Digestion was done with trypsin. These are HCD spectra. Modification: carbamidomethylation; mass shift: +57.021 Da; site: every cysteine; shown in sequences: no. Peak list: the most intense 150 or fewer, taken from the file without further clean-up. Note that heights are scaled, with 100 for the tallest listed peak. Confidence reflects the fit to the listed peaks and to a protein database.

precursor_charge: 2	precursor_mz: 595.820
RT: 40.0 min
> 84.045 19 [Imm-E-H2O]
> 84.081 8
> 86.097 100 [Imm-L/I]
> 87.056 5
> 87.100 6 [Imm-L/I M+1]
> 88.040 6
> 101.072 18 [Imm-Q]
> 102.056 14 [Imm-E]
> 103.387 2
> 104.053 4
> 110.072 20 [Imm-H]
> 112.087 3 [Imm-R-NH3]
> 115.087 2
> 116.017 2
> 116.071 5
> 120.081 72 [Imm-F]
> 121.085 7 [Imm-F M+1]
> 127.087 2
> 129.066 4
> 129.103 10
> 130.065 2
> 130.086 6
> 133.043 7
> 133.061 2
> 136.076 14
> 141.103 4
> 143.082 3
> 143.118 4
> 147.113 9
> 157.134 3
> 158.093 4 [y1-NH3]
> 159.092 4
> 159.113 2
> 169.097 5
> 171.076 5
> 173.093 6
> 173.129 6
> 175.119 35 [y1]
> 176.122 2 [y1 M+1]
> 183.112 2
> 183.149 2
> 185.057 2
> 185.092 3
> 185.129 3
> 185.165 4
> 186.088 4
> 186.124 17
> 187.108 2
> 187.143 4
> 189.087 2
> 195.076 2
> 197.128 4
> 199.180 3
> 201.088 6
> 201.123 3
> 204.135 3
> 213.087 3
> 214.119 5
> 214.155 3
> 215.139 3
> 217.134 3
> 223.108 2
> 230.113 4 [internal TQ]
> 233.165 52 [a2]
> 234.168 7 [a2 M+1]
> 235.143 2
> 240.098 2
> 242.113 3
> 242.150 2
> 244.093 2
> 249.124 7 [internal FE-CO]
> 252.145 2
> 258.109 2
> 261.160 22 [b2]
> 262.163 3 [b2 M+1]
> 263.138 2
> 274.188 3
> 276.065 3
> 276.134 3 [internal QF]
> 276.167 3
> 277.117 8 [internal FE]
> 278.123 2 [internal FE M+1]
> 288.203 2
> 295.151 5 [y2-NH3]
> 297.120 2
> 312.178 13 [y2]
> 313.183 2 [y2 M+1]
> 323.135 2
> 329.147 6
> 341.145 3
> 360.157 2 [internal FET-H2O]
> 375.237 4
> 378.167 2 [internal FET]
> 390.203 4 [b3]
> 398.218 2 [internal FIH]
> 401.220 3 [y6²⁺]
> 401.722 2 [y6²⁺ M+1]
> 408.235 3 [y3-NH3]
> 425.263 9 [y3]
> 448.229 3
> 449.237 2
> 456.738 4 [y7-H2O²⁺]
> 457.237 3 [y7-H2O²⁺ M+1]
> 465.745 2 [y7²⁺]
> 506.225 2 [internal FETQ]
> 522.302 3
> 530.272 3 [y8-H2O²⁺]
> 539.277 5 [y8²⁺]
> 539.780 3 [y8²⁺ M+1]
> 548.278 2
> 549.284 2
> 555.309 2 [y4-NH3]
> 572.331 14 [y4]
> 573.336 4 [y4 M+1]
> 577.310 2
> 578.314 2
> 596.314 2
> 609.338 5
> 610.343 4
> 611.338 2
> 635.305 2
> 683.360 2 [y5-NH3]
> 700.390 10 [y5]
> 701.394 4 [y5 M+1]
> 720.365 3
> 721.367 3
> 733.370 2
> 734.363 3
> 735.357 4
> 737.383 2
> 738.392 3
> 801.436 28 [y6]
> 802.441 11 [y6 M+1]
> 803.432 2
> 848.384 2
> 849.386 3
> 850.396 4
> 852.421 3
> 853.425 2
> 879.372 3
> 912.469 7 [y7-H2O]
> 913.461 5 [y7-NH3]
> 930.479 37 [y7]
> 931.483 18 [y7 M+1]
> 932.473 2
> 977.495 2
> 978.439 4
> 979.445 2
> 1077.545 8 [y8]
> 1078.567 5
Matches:
1. LFETQFIHR - 0.99
PTMs: none | Backbone bonds with an ion: 8 of 8 | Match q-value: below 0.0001 | Precursor neutral mass: 1189.625 Da | Stretches of unproven order: none